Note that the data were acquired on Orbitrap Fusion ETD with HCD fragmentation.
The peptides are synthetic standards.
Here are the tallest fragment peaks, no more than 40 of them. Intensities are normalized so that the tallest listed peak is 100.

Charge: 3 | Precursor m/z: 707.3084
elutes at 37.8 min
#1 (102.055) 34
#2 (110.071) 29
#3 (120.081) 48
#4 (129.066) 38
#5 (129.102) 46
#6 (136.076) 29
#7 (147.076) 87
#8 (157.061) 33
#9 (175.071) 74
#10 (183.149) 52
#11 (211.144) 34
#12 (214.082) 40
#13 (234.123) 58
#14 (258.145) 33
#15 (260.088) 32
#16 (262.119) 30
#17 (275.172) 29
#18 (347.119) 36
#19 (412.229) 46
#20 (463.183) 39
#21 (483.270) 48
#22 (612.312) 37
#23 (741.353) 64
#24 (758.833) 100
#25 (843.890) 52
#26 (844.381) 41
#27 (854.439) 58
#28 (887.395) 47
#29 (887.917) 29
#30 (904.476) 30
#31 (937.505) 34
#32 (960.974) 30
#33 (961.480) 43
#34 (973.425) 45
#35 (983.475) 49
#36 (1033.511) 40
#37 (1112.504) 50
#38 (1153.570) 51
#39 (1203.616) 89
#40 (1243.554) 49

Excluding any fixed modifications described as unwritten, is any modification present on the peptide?
None.

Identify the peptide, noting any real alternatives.
SSGDSGISDAMEELEEAHQK (confident, 99%)

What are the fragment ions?
y13(2+) at 758.83, a2 at 147.08, b2 at 175.07, y6 at 741.35, y7 at 854.44, y15(2+) at 843.89, y9 at 1112.50, y10 at 1243.55, y8 at 983.48, y4 at 483.27, y16(2+) at 887.40, y3 at 412.23, y1-18 at 129.10, y18(2+) at 973.43, y15(2+) 13C at 844.38, b3-18 at 214.08, y5 at 612.31, b4 at 347.12, immonium E at 102.06, b2-18 at 157.06, y2-17 at 258.15, internal-SGD at 260.09, immonium H at 110.07, y2 at 275.17

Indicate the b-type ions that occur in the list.
b2 and b4.

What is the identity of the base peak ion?
m/z 758.833 = y13(2+); the last 13 residues (SDAMEELEEAHQK), charge 2+.

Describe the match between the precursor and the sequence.
The m/z calculates to 707.3077, so the error is +1.0 ppm.

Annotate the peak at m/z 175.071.
The ion at m/z 175.071 is b2, corresponding to the first 2 residues (SS), charge 1+.